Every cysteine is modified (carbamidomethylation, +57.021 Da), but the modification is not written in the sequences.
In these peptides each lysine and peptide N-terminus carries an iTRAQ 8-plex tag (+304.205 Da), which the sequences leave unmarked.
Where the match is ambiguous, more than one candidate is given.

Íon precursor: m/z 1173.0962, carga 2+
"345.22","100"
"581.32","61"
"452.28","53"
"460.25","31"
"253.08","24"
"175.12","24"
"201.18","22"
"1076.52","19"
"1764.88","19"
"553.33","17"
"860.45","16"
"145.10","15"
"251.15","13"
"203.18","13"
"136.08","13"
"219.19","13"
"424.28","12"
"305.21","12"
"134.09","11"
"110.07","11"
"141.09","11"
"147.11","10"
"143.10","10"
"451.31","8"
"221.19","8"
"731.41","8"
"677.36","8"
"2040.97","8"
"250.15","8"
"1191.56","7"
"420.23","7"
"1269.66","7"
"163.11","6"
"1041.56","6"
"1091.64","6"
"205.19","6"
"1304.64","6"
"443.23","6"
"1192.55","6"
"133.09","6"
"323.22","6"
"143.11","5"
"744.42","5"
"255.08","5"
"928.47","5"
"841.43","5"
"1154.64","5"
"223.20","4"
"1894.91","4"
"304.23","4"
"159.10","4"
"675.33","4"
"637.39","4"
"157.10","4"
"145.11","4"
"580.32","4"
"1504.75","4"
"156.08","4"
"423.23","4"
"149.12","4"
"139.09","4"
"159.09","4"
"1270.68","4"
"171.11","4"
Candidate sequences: {"FEPYSLIDTDETAVN(deam)AVR": "99%"}
Chemical formula: C97[13C]7H161N24[15N]O36; Precursor error: +1.6 ppm; Cleavages seen: 12 of 17; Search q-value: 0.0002; Stretches of unproven order: P3-Y4, T9-D10, T12-V14, A16-V17
Interpreted peaks:
- Y immonium, 136.08
- internal-AV, 171.11
- y1, 175.12
- y3, 345.22
- a1, 424.28
- y4-NH3, 443.23
- b1, 452.28
- y4, 460.25
- a2, 553.33
- b2, 581.32
- y7, 731.41
- b4, 841.43
- y8, 860.45
- b5, 928.47
- b6, 1041.56
- y10, 1076.52
- b7, 1154.64
- y11, 1191.56
- b8, 1269.66
- y12, 1304.64
- y14, 1504.75
- y16, 1764.88

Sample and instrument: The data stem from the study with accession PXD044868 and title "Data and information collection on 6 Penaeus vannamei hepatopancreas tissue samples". The sample is from Penaeus vannamei. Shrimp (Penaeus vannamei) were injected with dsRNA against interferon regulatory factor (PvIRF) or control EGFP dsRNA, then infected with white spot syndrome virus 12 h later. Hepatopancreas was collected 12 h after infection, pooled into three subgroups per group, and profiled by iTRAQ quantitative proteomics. Experimental condition: material: hepatopancreas; treatment: white spot syndrome virus infection; time: 12 h post infection. Proteolysis was carried out with trypsin. Instrument | Q Exactive HF.